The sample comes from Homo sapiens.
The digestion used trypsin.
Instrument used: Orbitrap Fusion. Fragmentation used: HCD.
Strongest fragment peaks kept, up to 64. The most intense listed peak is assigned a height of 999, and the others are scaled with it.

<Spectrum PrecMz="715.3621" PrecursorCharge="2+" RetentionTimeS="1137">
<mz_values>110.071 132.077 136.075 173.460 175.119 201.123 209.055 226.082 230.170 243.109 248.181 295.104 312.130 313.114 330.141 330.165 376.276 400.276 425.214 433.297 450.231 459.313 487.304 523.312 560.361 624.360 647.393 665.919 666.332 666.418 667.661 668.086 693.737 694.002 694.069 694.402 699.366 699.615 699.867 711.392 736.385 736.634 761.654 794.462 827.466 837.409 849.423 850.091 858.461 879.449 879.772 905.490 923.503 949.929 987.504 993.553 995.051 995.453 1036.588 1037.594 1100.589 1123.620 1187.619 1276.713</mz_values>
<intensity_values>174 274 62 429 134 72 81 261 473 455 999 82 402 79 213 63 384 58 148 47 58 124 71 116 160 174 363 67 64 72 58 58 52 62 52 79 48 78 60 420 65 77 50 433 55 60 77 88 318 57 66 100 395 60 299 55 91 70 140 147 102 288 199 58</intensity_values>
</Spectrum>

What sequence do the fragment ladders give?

Neutral mass 1428.710 Da (precursor m/z 715.3621, 2+).

y ions in order from the C-terminus, measured from water plus a proton (19.018):
y1 376.276: +357.258 = K(+229.16)
y2 523.312: +147.036 = M(+15.99)
y3 624.360: +101.048 = T
y4 711.392: +87.032 = S
y5 858.461: +147.069 = F
y6 987.504: +129.043 = E
y7 1100.589: +113.085 = L/I
y8 1187.619: +87.030 = S
Difference between MH+ and the last y ion: 242.10 = a mass that would fit N + Q

In the b series, reading runs from the N-terminus and begins at a proton (1.007):
b2 243.109: +242.102 = a mass that would fit N + Q
b3 330.141: +87.032 = S

What the steps support is [242.102]SLEFSTM[Oxidation]K[TMT6plex]; they leave the rest open. L is written for L/I.

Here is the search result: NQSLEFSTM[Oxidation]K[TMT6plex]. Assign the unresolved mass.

242.102: NQ, 242.102 by calculation
Whole peptide: calculated 1428.712 Da, measured 1428.710.

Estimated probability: 99%
Identified fragments: 226.08 b2-17; 230.17 tag ion; 243.11 b2; 312.13 b3-18; 313.11 b3-17; 330.14 b3; 330.17 int SLE; 376.28 y1; 425.21 b4-18; 459.31 y2-64; 523.31 y2; 560.36 y3-64; 624.36 y3; 647.39 y4-64; 711.39 y4; 794.46 y5-64; 858.46 y5; 923.50 y6-64; 987.50 y6; 1036.59 y7-64; 1037.59 y7-64 M+1; 1100.59 y7; 1123.62 y8-64; 1187.62 y8